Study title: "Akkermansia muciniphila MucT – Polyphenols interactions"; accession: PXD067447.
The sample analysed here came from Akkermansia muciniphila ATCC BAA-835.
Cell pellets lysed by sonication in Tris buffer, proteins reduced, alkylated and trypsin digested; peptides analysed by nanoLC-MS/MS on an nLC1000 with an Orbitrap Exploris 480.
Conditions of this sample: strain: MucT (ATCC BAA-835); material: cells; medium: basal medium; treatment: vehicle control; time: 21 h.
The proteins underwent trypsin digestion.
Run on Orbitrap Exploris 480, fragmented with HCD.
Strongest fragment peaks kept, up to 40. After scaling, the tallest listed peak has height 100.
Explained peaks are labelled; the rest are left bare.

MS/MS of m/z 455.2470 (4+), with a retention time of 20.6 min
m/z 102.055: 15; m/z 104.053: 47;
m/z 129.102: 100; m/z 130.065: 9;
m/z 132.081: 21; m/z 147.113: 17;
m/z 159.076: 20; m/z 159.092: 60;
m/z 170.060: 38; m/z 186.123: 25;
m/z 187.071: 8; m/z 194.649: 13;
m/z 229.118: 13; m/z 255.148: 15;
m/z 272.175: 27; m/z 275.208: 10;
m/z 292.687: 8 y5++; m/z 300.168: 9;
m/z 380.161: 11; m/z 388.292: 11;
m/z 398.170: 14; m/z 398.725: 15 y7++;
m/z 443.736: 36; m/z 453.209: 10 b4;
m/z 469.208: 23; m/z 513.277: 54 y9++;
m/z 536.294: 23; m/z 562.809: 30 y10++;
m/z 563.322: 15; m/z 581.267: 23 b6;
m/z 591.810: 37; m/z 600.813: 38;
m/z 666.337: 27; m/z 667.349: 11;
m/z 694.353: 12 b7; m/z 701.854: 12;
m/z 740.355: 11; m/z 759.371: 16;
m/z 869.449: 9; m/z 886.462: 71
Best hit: HSDLAGLVTQPDRPVGR
Certainty: strong
PTMs: none
Monoisotopic mass: 1816.9544 Da
Backbone bonds with an ion: 6 of 16
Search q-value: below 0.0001
Protein: Methionyl-tRNA formyltransferase (fmt, B2UQR9)
Position in protein: 22-38
Species: Akkermansia muciniphila
Measured neutral mass: 1816.959 Da
Residues whose order the peaks leave open: H1-L4, A5-G6, T9-Q10, P11-D12, R13-R17